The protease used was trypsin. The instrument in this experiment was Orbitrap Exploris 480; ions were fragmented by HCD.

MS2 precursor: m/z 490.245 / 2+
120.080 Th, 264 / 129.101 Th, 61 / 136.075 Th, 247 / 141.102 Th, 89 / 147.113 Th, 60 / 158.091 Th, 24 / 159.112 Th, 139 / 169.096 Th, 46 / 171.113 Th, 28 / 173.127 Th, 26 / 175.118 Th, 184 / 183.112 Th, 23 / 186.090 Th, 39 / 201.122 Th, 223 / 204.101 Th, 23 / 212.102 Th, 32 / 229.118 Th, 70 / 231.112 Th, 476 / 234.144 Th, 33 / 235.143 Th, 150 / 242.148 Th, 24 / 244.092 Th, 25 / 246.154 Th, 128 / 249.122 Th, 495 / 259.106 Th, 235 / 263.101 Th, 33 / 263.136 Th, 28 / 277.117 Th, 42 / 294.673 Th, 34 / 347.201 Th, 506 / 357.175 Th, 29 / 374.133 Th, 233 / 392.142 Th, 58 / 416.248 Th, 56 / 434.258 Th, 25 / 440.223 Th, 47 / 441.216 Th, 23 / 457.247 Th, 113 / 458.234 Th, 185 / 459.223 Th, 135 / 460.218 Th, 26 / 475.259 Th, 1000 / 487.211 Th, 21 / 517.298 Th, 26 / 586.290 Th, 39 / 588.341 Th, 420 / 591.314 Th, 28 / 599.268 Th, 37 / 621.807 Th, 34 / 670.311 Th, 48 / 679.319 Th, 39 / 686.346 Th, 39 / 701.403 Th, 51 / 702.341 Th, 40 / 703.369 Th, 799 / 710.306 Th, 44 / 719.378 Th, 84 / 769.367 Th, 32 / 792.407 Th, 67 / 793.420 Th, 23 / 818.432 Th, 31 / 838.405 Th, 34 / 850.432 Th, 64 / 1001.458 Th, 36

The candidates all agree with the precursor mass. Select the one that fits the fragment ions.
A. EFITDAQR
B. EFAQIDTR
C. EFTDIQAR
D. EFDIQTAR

EFDIQTAR, choice D. Count the b and y ions that match: 4 for A, 4 for B, 5 for C and 10 for D.

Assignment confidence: 0.99
Ions assigned: 175.118: y1+, 246.154: y2+, 347.201: y3+, 475.259: y4+, 588.341: y5+, 294.673: y5++, 703.369: y6+, 850.432: y7+, 277.117: b2+, 392.142: b3+, 158.091: y1-NH3+, 457.247: y4-H2O+, 458.234: y4-NH3+, 686.346: y6-NH3+, 259.106: b2-H2O+, 374.133: b3-H2O+, 487.211: b4-H2O+, 249.122: a2+, 201.122: int(DI-CO), 229.118: int(DI), 242.148: int(IQ), 263.101: int(FD), 357.175: int(DIQ), 120.080: Imm-F